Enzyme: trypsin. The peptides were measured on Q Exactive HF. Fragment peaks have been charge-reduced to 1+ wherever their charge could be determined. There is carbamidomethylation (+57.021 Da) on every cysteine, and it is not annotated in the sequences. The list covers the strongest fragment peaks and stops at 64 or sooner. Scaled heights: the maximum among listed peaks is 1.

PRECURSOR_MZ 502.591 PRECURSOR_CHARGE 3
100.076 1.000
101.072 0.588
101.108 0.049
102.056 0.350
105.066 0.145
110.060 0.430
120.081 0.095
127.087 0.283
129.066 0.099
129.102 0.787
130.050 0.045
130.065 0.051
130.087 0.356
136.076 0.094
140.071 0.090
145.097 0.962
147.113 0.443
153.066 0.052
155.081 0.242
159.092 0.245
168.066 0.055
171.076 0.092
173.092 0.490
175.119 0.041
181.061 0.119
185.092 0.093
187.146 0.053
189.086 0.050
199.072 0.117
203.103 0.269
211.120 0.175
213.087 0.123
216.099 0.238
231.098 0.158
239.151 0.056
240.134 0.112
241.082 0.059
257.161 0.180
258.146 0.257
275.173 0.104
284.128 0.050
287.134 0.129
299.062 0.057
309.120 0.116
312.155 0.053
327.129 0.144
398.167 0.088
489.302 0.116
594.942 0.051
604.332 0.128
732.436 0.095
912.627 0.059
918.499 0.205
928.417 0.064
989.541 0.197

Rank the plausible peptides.
ATESQAWKDTLQK
Probability correct: 0.99

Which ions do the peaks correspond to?
* 101.072 = imm(Q)
* 101.108 = imm(K)
* 102.056 = imm(E)
* 129.102 = y1-H2O
* 130.087 = y1-NH3
* 145.097 = a2
* 147.113 = y1
* 155.081 = b2-H2O
* 159.092 = imm(W)
* 173.092 = b2
* 257.161 = y2-H2O
* 258.146 = y2-NH3
* 275.173 = y2
* 284.128 = b3-H2O
* 287.134 = internal-SQA
* 489.302 = y4
* 604.332 = y5
* 732.436 = y6
* 918.499 = y7
* 989.541 = y8

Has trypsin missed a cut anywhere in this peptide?
1 in total, after K8.

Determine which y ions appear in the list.
y1, y2, y4, y5, y6, y7 and y8.

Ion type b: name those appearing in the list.
b2.

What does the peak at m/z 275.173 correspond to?
For m/z 275.173, the assignment is y2: the last 2 residues (QK), charge 1+.